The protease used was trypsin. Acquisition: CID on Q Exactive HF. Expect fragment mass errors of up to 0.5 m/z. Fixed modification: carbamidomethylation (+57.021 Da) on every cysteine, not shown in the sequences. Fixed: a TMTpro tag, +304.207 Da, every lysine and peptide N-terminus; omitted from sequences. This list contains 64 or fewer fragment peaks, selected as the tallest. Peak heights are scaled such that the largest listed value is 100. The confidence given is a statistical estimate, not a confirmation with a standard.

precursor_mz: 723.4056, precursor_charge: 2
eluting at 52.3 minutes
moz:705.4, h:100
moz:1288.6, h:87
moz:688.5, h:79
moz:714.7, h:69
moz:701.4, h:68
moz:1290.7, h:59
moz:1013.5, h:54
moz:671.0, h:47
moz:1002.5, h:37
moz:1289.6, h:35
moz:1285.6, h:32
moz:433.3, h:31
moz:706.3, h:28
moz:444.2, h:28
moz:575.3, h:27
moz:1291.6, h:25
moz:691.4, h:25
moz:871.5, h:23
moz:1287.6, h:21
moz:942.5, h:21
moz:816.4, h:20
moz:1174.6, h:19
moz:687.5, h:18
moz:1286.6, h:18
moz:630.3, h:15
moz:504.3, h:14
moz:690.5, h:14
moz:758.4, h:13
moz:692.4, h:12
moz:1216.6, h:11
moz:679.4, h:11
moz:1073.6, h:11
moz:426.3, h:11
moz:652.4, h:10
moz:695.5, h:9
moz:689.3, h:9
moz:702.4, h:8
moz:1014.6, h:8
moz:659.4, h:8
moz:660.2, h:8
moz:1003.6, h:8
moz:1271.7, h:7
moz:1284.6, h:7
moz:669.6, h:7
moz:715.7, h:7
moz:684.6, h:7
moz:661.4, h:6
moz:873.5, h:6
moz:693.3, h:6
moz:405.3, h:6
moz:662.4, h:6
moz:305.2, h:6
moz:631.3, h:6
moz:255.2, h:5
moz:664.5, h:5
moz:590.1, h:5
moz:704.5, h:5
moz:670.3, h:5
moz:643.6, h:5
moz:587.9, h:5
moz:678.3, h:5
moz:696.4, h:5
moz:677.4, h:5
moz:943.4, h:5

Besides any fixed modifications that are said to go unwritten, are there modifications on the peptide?
No, there is none to report.

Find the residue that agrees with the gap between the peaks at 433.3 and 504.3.
Spacing 71.0 -> alanine (A), residue mass 71.0.

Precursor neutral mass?
That works out to 1444.797 Da: (m/z − 1.00728) × 2.

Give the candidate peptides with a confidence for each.
QAALQGEATPR (prob. 99%)

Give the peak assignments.
y4+ at 444.2, y6+ at 630.3, y7+ at 758.4, y8+ at 871.5, y9+ at 942.5, y10+ at 1013.5, b1+ at 433.3, b2+ at 504.3, b3+ at 575.3, b4+ at 688.5, b5+ at 816.4, b6+ at 873.5, b7+ at 1002.5, b8+ at 1073.6, b9+ at 1174.6, b10+ at 1271.7, y2-NH3+ at 255.2, y4-H2O+ at 426.3, b4-H2O+ at 670.3, a1+ at 405.3, precursor-H2O++ at 714.7, y6+ 13C at 631.3, b4+ 13C at 689.3, y9+ 13C at 943.4, b7+ 13C at 1003.6, y10+ 13C at 1014.6

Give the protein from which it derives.
Peroxynitrite isomerase THAP4 (THAP4, Q8WY91), residues 146 to 156.

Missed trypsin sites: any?
No missed cleavages.

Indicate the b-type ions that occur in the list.
b1, b2, b3, b4, b5, b6, b7, b8, b9 and b10.